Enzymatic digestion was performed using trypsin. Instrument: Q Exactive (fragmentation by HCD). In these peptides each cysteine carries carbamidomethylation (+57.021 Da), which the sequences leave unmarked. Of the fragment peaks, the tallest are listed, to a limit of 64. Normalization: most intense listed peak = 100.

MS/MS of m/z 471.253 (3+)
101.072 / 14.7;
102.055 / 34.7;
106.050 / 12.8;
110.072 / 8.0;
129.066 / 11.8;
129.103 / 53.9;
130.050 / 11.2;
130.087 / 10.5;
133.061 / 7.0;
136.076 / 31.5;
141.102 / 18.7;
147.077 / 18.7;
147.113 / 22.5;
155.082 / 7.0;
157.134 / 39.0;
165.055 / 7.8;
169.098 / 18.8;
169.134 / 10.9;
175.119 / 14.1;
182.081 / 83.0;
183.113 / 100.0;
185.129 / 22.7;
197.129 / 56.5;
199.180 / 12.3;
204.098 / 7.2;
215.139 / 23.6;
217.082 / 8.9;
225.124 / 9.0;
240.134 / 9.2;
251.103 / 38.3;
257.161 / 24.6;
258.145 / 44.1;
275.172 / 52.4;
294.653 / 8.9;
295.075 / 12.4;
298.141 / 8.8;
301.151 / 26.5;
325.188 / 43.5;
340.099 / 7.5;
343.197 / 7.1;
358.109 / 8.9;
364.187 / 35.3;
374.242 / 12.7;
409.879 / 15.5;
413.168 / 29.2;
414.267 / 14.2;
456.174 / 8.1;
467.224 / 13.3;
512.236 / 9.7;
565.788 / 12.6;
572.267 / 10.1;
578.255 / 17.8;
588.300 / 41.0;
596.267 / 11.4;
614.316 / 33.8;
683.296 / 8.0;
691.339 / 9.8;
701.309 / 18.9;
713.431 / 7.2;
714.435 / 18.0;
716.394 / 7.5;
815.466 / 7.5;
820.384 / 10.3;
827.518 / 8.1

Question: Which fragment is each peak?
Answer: 147.113 is y1, 275.172 is y2, 588.300 is y5, 294.653 is y5++, 716.394 is y6, 815.466 is y7, 565.788 is y10++, 614.316 is y11++, 409.879 is y11+++, 185.129 is b2, 129.103 is y1-H2O, 130.087 is y1-NH3, 257.161 is y2-H2O, 258.145 is y2-NH3, 157.134 is a2, 240.134 is internal APA, 298.141 is internal PAE, 343.197 is internal DVK, 413.168 is internal PAED, 512.236 is internal PAEDV, 101.072 is Imm-Q, 102.055 is Imm-E

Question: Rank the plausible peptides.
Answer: LAPAEDVKPSEQK, 0.99